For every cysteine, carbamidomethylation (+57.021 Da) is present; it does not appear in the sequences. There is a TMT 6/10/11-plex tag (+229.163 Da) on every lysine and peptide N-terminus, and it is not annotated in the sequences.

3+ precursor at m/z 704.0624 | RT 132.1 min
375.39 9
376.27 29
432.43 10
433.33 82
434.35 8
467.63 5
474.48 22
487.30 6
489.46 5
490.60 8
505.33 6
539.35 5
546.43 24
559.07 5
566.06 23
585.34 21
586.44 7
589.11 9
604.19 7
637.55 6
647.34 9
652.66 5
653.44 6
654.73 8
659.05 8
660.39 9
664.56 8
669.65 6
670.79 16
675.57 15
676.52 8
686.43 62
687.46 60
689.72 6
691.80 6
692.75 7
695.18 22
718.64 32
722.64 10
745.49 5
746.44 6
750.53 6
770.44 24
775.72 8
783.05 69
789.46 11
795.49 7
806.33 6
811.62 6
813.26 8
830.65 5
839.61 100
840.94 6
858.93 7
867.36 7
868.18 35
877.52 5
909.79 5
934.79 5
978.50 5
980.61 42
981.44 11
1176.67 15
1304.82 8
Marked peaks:
y1+ +K: 376.27
y2+ +G: 433.33
y3+ +L: 546.43
y4+ +E: 675.57
y8++: 566.06
y10++ +PL: 670.79
b2+ +EQ: 487.30
b4+ +PW: 770.44
b6+ +PL: 980.61
b7++ +P: 539.35
b8+ +V: 1176.67
b8++: 589.11
b9+ +Q: 1304.82
b10++ +M: 718.64
b11++ +E: 783.05
b12++ +L: 839.61
b13++ +G: 868.18
y5-NH3+: 789.46
b12-H2O++: 830.65
y2+ M+1: 434.35
y4+ M+1: 676.52
b6+ M+1: 981.44
Call: EQPWPLPVQMELGK (0.99)
Molecular formula: C92[13C]8H158N20[15N]2O25S; Share of listed intensity explained: 57%; Bond coverage: 10 of 13; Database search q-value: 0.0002; Protein's organism: Homo sapiens; Residues the ladder does not order: E1-Q2, P3-W4, P5-L6

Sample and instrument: The sample material stems from Homo sapiens. The proteins had been digested by trypsin. Spectra were recorded on Orbitrap Fusion Lumos using CID fragmentation. Fragment tolerance: 0.5 m/z.